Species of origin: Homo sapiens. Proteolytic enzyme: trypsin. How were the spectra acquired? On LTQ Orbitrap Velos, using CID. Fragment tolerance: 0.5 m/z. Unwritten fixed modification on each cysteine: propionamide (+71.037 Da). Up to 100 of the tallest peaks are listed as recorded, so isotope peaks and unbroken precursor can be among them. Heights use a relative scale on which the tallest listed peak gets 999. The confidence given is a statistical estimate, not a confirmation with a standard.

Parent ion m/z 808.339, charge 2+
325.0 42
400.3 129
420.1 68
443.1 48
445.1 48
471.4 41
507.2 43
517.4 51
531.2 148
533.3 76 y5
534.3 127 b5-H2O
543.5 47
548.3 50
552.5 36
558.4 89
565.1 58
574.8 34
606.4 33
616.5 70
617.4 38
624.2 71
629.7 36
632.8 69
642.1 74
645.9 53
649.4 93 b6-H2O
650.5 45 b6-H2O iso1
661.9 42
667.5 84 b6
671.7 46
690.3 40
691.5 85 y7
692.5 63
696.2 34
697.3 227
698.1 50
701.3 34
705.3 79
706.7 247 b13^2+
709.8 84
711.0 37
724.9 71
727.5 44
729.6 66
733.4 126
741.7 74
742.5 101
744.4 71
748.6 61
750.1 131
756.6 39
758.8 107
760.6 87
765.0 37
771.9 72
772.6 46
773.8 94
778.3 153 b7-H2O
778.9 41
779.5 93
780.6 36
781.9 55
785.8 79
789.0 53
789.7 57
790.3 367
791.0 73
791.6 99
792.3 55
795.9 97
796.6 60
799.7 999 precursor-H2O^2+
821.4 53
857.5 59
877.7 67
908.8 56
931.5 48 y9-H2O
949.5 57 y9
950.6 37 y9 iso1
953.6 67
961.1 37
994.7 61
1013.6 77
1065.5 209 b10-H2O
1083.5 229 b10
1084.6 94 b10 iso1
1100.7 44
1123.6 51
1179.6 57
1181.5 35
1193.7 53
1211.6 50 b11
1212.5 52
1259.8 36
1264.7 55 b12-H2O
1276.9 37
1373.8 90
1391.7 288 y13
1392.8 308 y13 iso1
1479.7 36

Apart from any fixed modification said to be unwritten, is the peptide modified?
No reportable modification.

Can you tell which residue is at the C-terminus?
D = aspartate.

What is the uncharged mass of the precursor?
That works out to 1614.663 Da: (m/z − 1.00728) × 2.

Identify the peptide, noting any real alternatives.
HSPTEDEESAKAEAD
Match probability: 0.99